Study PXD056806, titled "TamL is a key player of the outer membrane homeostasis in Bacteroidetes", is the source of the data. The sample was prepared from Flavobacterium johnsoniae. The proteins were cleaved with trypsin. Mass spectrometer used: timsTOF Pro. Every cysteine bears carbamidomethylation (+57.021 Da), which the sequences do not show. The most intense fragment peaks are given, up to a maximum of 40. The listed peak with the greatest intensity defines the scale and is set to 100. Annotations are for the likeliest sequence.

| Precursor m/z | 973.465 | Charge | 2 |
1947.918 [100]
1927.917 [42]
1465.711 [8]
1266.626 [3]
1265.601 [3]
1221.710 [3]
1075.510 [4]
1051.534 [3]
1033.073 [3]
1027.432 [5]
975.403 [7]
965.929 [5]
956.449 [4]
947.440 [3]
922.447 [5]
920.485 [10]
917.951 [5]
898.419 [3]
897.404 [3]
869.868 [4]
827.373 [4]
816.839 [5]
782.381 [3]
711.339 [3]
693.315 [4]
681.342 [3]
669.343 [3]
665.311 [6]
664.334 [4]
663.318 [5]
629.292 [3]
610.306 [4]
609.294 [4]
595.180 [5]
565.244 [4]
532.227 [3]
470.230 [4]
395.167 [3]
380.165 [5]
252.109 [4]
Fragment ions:
y5	609.294
y8	920.485
y11	1265.601
y13	1465.711
b2	252.109
b3	380.165
b6	681.342
b7	782.381
b8	897.404
y6-NH3	693.315
b6-H2O	663.318
Call: NHQTSITDEPLTSNNFK
Est. probability: 99%
Modified residues: none
Formula: C82H128N24O31
Monoisotopic mass: 1944.9177 Da
Intensity explained: 17%